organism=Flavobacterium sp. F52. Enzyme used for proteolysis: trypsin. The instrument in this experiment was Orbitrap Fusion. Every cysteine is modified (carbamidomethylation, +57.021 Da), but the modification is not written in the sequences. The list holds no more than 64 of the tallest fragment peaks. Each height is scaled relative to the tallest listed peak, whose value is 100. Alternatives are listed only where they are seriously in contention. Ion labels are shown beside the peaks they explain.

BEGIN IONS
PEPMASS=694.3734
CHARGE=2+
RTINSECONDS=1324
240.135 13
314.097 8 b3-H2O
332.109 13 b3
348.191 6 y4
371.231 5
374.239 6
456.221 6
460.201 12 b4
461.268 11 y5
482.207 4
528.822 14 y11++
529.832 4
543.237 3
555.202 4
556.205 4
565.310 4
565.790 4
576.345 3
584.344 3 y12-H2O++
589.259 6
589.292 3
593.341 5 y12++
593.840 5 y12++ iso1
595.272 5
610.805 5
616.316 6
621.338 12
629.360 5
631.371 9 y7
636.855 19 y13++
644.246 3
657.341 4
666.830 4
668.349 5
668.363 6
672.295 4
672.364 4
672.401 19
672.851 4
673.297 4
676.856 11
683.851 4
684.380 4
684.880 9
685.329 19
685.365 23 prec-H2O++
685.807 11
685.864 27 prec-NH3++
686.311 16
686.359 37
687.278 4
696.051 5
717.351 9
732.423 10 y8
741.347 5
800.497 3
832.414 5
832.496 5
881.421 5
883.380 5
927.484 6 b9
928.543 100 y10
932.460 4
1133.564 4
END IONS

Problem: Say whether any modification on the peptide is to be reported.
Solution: Yes. Modification entry: deamidation on N1.

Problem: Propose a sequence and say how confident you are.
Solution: N[Deamidated]SEKPVTAVLGGSK
P(correct): 0.99

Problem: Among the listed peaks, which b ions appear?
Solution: b3, b4 and b9.

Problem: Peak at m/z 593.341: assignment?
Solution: m/z 593.341 represents y12++, namely the last 12 residues (EKPVTAVLGGSK), charge 2+.

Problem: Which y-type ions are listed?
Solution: y4, y5, y7, y8, y10, y11, y12 and y13.

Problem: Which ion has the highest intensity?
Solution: You are looking at y10 at m/z 928.543, which corresponds to the last 10 residues (PVTAVLGGSK), charge 1+.